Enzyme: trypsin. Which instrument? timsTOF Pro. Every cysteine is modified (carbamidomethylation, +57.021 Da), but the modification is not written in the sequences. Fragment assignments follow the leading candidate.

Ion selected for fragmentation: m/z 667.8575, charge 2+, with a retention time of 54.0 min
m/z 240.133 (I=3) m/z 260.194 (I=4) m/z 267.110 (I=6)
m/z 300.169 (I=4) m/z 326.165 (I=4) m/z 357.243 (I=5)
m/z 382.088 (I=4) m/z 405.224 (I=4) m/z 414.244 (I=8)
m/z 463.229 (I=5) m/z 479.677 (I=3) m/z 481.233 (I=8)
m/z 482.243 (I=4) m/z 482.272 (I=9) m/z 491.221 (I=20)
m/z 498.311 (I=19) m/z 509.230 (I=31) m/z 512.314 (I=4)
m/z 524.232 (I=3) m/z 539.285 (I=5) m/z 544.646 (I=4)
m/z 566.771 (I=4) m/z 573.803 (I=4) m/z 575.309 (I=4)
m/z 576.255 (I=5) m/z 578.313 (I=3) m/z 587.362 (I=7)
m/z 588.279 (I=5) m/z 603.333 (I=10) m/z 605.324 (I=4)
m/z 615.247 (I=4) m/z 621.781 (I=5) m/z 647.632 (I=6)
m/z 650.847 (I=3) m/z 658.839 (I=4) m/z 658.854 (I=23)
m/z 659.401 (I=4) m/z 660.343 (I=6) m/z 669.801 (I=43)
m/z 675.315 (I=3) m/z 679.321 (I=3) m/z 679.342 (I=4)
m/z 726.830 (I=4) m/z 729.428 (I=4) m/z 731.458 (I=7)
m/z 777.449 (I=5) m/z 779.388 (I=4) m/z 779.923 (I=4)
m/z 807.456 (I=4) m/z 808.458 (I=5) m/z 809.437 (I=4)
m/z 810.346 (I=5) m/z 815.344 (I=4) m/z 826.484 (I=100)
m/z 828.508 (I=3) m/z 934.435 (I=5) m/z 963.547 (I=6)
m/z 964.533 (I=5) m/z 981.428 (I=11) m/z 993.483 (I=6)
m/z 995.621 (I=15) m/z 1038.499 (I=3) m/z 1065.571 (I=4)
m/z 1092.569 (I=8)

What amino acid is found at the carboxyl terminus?
Residue: arginine (R).

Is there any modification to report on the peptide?
No.

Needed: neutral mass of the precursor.
The m/z less the proton mass (1.00728), all multiplied by 2, is 1333.700 Da.

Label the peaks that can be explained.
[(587.36, "y(4)"), (729.43, "y(6) +AA"), (826.48, "y(7) +P"), (963.55, "y(8) +H"), (482.27, "y(8)(2+)"), (1092.57, "y(9) +E"), (603.33, "y(10)(2+) +L"), (509.23, "b(4)"), (934.44, "b(8)"), (491.22, "b(4)-H2O"), (588.28, "b(5)-H2O"), (481.23, "a(4)"), (658.85, "precursor-H2O(2+)"), (240.13, "int PAA"), (300.17, "int WL")]

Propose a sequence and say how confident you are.
ELEHPAAWLLR 0.99